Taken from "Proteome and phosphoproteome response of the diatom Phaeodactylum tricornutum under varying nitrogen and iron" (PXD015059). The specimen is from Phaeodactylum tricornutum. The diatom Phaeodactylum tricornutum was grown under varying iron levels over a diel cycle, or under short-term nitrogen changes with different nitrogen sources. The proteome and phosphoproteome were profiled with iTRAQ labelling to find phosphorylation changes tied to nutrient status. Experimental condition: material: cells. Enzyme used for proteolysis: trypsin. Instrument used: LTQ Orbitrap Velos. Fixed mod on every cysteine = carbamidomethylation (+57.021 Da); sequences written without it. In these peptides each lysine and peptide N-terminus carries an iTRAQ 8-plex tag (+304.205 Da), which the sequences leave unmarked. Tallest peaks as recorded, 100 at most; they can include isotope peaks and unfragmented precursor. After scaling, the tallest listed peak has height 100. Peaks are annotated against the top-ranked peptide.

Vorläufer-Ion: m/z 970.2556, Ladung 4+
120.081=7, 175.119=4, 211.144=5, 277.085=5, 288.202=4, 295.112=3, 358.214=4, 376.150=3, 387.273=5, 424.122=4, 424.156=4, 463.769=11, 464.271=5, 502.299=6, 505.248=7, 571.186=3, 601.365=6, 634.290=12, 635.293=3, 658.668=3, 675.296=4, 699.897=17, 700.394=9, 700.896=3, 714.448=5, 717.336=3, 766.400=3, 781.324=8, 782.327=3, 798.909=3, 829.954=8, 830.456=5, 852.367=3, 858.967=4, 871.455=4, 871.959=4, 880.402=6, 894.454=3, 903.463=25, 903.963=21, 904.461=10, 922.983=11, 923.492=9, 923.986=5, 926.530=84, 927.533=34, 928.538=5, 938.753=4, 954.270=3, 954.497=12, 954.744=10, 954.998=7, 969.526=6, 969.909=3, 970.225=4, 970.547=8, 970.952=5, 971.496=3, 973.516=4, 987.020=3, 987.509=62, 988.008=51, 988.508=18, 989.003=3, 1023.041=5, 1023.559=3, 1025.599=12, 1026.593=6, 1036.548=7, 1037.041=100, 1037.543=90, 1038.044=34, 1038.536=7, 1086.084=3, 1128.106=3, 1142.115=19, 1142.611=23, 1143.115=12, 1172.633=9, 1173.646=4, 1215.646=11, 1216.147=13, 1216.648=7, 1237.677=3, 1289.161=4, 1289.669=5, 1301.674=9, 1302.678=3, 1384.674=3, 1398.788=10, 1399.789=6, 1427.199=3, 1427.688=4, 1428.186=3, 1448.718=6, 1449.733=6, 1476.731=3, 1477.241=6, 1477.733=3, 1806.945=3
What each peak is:
175.119  y1
211.144  internal PL
277.085  internal M(ox)E
288.202  y2
295.112  internal FM(ox)
358.214  internal PLF
376.150  internal DPY
387.273  y3
424.122  internal M(ox)EM(ox)
424.156  internal FM(ox)E
463.769  y8^2
464.271  y8^2+i
502.299  y4
505.248  internal PLFM(ox)
571.186  internal FM(ox)EM(ox)
601.365  y5
634.290  internal PLFM(ox)E
635.293  internal PLFM(ox)E+i
675.296  internal PYGEEV
699.897  b10^2
700.394  b10^2+i
700.896  b10^2+2i
714.448  y6
781.324  internal PLFM(ox)EM(ox)
782.327  internal PLFM(ox)EM(ox)+i
829.954  b12^2
830.456  b12^2+i
894.454  y15-H2O^2
903.463  y15^2
903.963  y15^2+i
904.461  y15^2+2i
922.983  b14^2
923.492  b14^2+i
923.986  b14^2+2i
926.530  y8
927.533  y8+i
928.538  y8+2i
987.509  b15^2
988.008  b15^2+i
988.508  b15^2+2i
989.003  b15^2+3i
1025.599  y9
1037.041  b16^2
1037.543  b16^2+i
1038.044  b16^2+2i
1142.115  b18^2
1142.611  b18^2+i
1143.115  b18^2+2i
1172.633  y10
1173.646  y10+i
1215.646  b19^2
1216.147  b19^2+i
1216.648  b19^2+2i
1237.677  y11-CH4SO
1289.161  b20^2
1289.669  b20^2+i
1301.674  y11
1302.678  y11+i
1398.788  b10
1399.789  b10+i
1427.199  b22^2
1448.718  y12
1449.733  y12+i
1476.731  b23^2
1477.241  b23^2+i
1477.733  b23^2+2i
Assignment: LVAERVPDVDPYGEEVPLFM(ox)EM(ox)VPDIVDVLR 99%
Elemental formula: C167[13C]7H277N40[15N]O54S2 | Calculated mass: 3876.9836 Da | Error: +2.5 ppm | Backbone bonds with an ion: 17 of 30 | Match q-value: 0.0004 | Protein match: HEAT repeat-containing protein 1 (PTTT1_LOCUS10351, A0A8J9X163) | Location: 1640-1670 | Measured neutral mass: 3876.993 Da